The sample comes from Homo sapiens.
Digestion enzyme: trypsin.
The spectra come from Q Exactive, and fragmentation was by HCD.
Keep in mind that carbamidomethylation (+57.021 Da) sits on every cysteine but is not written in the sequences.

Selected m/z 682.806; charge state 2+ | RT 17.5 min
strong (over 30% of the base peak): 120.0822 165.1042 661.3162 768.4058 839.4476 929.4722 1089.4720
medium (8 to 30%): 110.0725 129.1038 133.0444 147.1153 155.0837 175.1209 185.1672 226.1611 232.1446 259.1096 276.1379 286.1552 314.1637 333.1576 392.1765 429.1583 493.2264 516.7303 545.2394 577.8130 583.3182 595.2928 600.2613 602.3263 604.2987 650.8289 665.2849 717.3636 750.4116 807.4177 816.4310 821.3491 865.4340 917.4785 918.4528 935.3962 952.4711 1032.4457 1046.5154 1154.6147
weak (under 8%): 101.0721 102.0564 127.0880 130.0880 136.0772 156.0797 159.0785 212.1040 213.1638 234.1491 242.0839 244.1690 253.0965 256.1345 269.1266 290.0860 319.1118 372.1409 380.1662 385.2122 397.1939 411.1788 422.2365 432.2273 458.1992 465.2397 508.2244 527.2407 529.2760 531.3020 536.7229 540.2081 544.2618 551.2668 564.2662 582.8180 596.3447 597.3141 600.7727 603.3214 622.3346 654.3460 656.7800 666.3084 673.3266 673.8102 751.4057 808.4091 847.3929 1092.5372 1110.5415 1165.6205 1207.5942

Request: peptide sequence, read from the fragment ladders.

In neutral form, the 2+ precursor at m/z 682.806 has a mass of 1363.597 Da.

Beginning at water plus a proton (19.018), read the y ions from the C-terminus:
y1 175.1209: +156.1031 = R
y2 232.1446: +57.0237 = G
y3 392.1765: +160.0319 = C(+57.02)
y4 493.2264: +101.0499 = T
y5 564.2662: +71.0398 = A
y6 661.3162: +97.0500 = P
y7 821.3491: +160.0329 = C(+57.02)
y8 935.3962: +114.0471 = N
y9 1032.4457: +97.0495 = P
y10 1089.4720: +57.0263 = G
Difference between MH+ and the last y ion: 275.13 = perhaps F + Q, or K + M(+15.99) (order unknown)

Beginning at a proton (1.007), read the b ions from the N-terminus:
b2 276.1379: +275.1306 = perhaps F + Q, or K + M(+15.99) (order unknown)
b3 333.1576: +57.0197 = G
b5 544.2618: +211.1042 = perhaps N + P (order unknown)

Sequence with mass gaps: {275.1306}GPNCPATCGR.

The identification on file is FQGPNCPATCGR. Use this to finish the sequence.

Gap 275.1306 -> FQ (275.127)
Calculated mass 1363.576 Da; observed 1363.597 Da.

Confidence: high, 99%
Peak identities: 175.1209 -> y1, 232.1446 -> y2, 392.1765 -> y3, 493.2264 -> y4, 564.2662 -> y5, 661.3162 -> y6, 821.3491 -> y7, 411.1788 -> y7++, 935.3962 -> y8, 1032.4457 -> y9, 516.7303 -> y9++, 1089.4720 -> y10, 545.2394 -> y10++, 276.1379 -> b2, 333.1576 -> b3, 544.2618 -> b5, 536.7229 -> y10-NH3++, 600.2613 -> y11-H2O++, 259.1096 -> b2-NH3, 269.1266 -> internal-GPN, 319.1118 -> internal-TCG, 372.1409 -> internal-PNC, 429.1583 -> internal-GPNC, 101.0721 -> imm(Q), 120.0822 -> imm(F), 133.0444 -> imm(C(cam))